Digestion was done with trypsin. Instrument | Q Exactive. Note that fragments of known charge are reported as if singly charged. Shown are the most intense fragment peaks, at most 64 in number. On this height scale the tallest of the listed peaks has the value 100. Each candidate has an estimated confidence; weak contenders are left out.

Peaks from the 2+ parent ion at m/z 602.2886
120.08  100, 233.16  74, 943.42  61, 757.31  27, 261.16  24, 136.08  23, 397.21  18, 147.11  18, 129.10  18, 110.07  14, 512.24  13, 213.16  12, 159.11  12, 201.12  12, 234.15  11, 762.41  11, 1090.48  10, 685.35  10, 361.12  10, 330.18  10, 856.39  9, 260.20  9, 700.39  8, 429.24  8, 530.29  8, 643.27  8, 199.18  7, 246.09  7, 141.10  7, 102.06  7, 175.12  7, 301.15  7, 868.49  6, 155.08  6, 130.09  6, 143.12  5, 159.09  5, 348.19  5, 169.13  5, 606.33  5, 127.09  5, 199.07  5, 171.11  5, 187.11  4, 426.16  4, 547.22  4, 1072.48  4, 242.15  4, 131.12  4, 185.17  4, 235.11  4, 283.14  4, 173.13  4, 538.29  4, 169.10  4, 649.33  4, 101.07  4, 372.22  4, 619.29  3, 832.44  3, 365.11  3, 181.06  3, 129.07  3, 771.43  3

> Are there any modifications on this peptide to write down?
The answer is no.

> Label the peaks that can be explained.
y1 +K	147.11
y2 +S	234.15
y3 +Y	397.21
y4 +D	512.24
y5 +M	643.27
y6 +N	757.31
y7 +V	856.39
y8 +S	943.42
b2 +LF	261.16
b3 +S	348.19
y1-18	129.10
y1-17	130.09
y9-18	1072.48
b3-18	330.18
a2	233.16
SV-28 internal	159.11
SV-18 internal	169.10
SV internal	187.11
FS internal	235.11
NM internal	246.09
SVN-18 internal	283.14
SVN internal	301.15
NMD internal	361.12
immonium F	120.08
immonium Y	136.08

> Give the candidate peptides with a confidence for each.
LFSVNMDYSK
Probability: 99%

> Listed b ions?
b2 and b3.

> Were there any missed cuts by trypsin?
No site was missed.